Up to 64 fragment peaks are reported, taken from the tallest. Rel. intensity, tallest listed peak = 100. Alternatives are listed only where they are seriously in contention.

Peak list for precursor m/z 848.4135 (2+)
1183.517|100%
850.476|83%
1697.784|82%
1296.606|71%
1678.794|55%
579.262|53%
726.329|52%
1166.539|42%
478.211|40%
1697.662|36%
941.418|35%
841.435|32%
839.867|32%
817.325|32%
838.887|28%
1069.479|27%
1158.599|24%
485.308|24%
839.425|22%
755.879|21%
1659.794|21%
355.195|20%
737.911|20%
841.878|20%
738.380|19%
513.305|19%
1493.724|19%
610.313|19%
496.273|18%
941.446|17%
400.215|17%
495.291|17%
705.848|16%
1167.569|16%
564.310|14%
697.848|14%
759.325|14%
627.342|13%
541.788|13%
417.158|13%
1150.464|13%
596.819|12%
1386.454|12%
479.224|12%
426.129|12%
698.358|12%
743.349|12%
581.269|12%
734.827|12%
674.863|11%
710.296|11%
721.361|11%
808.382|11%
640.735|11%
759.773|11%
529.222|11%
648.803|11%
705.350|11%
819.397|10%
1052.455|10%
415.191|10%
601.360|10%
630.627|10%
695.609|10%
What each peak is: y4 478.21; y5 +T 579.26; y6 +F 726.33; y8 +NT 941.42; y9 +Q 1069.48; y10 +N 1183.52; y11 +L 1296.61; y11++ 648.80; y12++ +L 705.35; y13++ +T 755.88; b4 400.22; b5 +L 513.31; b6 +N 627.34; y9-NH3 1052.46; y13-NH3 1493.72; b5-H2O 495.29; b5-NH3 496.27; b6-NH3 610.31; b7-NH3 738.38; a5 485.31; y12++ 13C 705.85
Candidate: GQTLLNQNTFTEDSK [80%]; else GQTLINQNTFTEDSK [20%]
Measured neutral mass: 1694.812 Da

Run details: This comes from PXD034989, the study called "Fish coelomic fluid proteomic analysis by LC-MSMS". Peptides were generated by digestion with trypsin. Note that the instrument was timsTOF Pro.